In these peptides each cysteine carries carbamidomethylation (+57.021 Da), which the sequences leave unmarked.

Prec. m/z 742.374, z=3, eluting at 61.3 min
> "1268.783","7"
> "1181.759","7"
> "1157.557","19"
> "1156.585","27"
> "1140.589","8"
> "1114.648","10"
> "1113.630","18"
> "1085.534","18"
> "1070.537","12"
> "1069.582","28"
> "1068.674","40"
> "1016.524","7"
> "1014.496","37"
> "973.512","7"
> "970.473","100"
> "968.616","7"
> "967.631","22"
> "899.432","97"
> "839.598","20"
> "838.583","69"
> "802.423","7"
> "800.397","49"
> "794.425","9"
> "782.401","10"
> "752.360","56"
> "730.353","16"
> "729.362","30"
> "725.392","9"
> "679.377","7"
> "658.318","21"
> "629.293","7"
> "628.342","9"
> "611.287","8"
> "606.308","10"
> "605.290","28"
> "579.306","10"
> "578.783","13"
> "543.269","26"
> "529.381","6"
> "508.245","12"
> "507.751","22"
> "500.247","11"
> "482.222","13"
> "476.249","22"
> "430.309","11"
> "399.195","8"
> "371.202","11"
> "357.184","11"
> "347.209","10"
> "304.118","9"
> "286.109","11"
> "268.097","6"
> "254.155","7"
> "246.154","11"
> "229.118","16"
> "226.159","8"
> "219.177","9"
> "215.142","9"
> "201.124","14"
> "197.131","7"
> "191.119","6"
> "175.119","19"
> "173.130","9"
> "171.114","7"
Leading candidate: [+27.9949]-TVQPKPDYGAAVAFFEETAR (leaning)
Neutral mass: 2224.100 Da
Peak identities:
| m/z | ion |
|---|---|
| 171.114 | int AV |
| 175.119 | y1 |
| 201.124 | a2 |
| 229.118 | b2 |
| 246.154 | y2 |
| 347.209 | y3 |
| 476.249 | y4 |
| 507.751 | b9++ |
| 543.269 | b10++ |
| 578.783 | b11++ |
| 605.290 | y5 |
| 606.308 | y11++ |
| 658.318 | int PKPDYG |
| 679.377 | b6 |
| 752.360 | y6 |
| 899.432 | y7 |
| 970.473 | y8 |
| 1014.496 | b9 |
| 1085.534 | b10 |
| 1140.589 | y10 |
| 1156.585 | b11 |

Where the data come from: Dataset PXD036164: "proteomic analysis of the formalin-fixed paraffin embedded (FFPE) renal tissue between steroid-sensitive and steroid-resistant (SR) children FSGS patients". This one is from Homo sapiens. Recorded for this sample: material: kidney biopsy, formalin-fixed paraffin-embedded; clinical group: focal segmental glomerulosclerosis (children). Proteins were digested with trypsin. The fragmentation method was HCD, and the measurements were made on Q Exactive HF.